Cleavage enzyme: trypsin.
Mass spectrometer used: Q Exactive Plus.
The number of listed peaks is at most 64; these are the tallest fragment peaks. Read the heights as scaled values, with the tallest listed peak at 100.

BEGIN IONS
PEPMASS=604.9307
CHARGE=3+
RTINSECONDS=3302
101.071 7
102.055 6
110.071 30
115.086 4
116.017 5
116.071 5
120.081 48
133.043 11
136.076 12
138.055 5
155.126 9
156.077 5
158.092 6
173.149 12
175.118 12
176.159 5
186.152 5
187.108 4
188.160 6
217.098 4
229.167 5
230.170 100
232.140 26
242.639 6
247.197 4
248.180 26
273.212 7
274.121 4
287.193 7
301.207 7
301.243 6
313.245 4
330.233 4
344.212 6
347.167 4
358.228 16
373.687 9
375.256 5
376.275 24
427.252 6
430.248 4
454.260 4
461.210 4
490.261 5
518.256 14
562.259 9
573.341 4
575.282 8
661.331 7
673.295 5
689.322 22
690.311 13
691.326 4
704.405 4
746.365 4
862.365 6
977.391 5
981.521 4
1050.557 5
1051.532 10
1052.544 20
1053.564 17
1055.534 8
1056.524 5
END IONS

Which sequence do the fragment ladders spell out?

For the precursor at m/z 604.9307 in charge state 3+, the neutral mass is 1811.770 Da.

y series read C-terminus first; origin at water plus a proton (19.018):
y1 175.118: +156.100 = R
y2 232.140: +57.022 = G
y3 347.167: +115.027 = D
y4 461.210: +114.043 = N
y5 562.259: +101.049 = T
y6 690.311: +128.052 = Q
y8 862.365: +172.054 = perhaps D + G (order unknown)
y9 977.391: +115.026 = D
Spacing between the final y ion and MH+: 835.39 = a gap (residues unknown)

b ions, from the N-terminus, starting at a proton (1.007):
b1 287.193: +286.186 = G with the terminal +229.16
b2 358.228: +71.035 = A
b3 518.256: +160.028 = C(+57.02)
b4 575.282: +57.026 = G
b5 689.322: +114.040 = N

Across the two ladders, b 689.322 to the complement of y 977.391: 147.07 = F

These singly charged ions give only part of the sequence: (+229.16)-GAC(+57.02)GNFD(172.054 Da)QTNDGR.

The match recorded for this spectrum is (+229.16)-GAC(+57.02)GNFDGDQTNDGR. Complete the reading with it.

172.054 = GD (calculated 172.048)
Peptide mass: 1811.770 Da (calculated).

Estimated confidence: confident, 99%
Interpreted peaks:
  175.12 y1+
  232.14 y2+
  347.17 y3+
  461.21 y4+
  562.26 y5+
  690.31 y6+
  862.37 y8+
  977.39 y9+
  287.19 b1+
  358.23 b2+
  518.26 b3+
  575.28 b4+
  689.32 b5+
  158.09 y1-NH3+
  673.30 y6-NH3+
  330.23 a2+
  490.26 a3+
  661.33 a5+
  101.07 imm. Q
  120.08 imm. F
  133.04 imm. C(cam)
  230.17 whole tag